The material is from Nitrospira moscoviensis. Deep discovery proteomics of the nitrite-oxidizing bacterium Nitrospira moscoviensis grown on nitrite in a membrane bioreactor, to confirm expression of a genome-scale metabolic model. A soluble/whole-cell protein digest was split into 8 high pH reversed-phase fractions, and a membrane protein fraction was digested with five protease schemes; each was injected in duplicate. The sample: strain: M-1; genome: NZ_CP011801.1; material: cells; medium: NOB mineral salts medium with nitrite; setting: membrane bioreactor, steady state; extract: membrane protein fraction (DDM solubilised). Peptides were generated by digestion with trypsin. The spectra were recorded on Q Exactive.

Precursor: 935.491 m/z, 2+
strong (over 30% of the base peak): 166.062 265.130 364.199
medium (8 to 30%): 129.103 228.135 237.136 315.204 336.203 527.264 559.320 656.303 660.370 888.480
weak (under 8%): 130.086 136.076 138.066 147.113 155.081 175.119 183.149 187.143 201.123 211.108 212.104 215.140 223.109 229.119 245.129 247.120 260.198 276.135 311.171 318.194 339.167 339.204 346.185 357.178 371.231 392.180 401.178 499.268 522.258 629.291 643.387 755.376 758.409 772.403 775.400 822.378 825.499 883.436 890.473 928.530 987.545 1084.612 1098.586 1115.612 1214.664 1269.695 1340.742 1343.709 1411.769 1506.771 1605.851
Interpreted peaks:
265.13	b2
166.06	b1
364.20	b3
660.37	y6
237.14	a2
656.30	b5
129.10	y1-18
527.26	b4
888.48	y8
228.14	internal VQ
559.32	y5
336.20	a3
136.08	Y immonium
346.19	b3-18
1214.66	y11
247.12	b2-18
775.40	y7
147.11	y1
1506.77	y13
987.55	y9
1098.59	y10-17
1343.71	y12
229.12	internal EV
1115.61	y10
755.38	b6
1605.85	y14
130.09	y1-17
201.12	internal EV-28
339.17	internal EVQ-18
357.18	internal EVQ
401.18	internal TGNQ
260.20	y2
211.11	internal EV-18
883.44	b7
392.18	internal VYE
371.23	y3-17
138.07	a1
499.27	a4
Peptide call: (fo)-HVVYEVQVLDTGNQLK
Confidence in the match: 90%
Monoisotopic mass: 1868.9632 Da
Matched intensity: 80%
Cleavages seen: 13 of 15
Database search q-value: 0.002
From protein: PepSY domain-containing protein (NITMOv2_2572, A0A0K2GDF8)
Taxon: Nitrospira moscoviensis
Neutral mass: 1868.967 Da
Order not shown by the fragments: G12-Q14